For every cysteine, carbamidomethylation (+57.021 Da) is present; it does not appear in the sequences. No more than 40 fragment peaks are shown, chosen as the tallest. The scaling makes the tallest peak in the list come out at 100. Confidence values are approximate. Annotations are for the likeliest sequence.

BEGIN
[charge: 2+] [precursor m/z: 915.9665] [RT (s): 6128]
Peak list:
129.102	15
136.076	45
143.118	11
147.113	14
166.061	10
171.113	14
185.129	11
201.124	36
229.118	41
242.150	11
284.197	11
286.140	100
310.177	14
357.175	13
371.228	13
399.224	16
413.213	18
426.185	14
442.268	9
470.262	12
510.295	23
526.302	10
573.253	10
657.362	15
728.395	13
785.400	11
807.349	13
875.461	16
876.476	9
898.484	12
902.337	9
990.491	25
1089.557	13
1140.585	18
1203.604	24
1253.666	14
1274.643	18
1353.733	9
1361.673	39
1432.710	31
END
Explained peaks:
  147.11 y(1) +K
  310.18 y(2) +Y
  510.30 y(4) +SL
  657.36 y(5) +F
  728.40 y(6) +A
  875.46 y(7) +F
  990.49 y(8) +D
  1089.56 y(9) +V
  1203.60 y(10) +N
  1274.64 y(11) +A
  1361.67 y(12) +S
  1432.71 y(13) +A
  229.12 b(2) +DL
  286.14 b(3) +G
  399.22 b(4) +L
  470.26 b(5) +A
  129.10 y(1)-H2O
  201.12 a(2)
  371.23 a(4)
  442.27 a(5)
  143.12 int. LG-CO
  171.11 int. LG
  185.13 int. LA
  242.15 int. GLA
  284.20 int. LGL
  136.08 Y immonium
Putative peptide: DLGLASANVDFAFSLYK (confidence 99%)
Modifications: none | Calculated mass: 1829.9200 Da | Precursor mass error: -0.8 ppm | Intensity explained: 78% | Backbone bonds with an ion: 14 of 16 | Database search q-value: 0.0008 | Protein's organism: Homo sapiens | Order taken from the database: D1-L2, S14-L15

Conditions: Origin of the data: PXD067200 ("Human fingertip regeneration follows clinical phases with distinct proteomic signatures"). The material is from Homo sapiens. Experimental condition: material: wound fluid; clinical group: fingertip amputation wound; treatment: silicone finger cap. The peptides come from proteins digested with trypsin. What were the spectra measured on? Q Exactive HF.